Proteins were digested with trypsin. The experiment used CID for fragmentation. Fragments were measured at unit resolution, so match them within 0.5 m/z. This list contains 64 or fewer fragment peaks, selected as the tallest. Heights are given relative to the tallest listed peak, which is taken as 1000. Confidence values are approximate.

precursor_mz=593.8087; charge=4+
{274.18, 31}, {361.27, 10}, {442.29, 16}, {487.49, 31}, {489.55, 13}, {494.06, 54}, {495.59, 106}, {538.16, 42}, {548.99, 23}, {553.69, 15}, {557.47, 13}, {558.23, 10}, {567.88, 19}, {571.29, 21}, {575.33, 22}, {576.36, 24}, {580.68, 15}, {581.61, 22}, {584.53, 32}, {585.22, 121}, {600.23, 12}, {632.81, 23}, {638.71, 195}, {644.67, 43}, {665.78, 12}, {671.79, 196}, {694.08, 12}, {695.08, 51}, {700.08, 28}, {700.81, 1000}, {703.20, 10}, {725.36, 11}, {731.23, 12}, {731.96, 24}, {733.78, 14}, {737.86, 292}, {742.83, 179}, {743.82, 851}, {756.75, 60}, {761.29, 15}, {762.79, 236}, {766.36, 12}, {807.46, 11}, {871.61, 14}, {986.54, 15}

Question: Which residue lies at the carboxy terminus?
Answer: It is lysine (K).

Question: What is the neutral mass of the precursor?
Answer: 2371.206 Da; that is (m/z − 1.00728) times 4.

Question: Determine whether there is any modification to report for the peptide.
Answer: None.

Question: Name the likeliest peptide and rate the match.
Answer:
  SGESVDSVKPVTSITFNHPGVSK | 99%

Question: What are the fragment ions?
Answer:
  487.49 y5
  644.67 y12^2
  495.59 y14^3 +PV
  538.16 y15^3 +K
  571.29 y16^3 +V
  638.71 y18^3 +DS
  671.79 y19^3 +V
  700.81 y20^3 +S
  743.82 y21^3 +E
  762.79 y22^3 +G
  274.18 b3 +SGE
  575.33 b6 +SVD
  737.86 y21-18^3 or y21-17^3
  742.83 y14^2 or b22^3

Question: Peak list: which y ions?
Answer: y5, y12, y14, y15, y16, y18, y19, y20, y21 and y22.

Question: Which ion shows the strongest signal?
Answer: The identity of the m/z 700.81 peak is y20^3: the last 20 residues (SVDSVKPVTSITFNHPGVSK), charge 3+.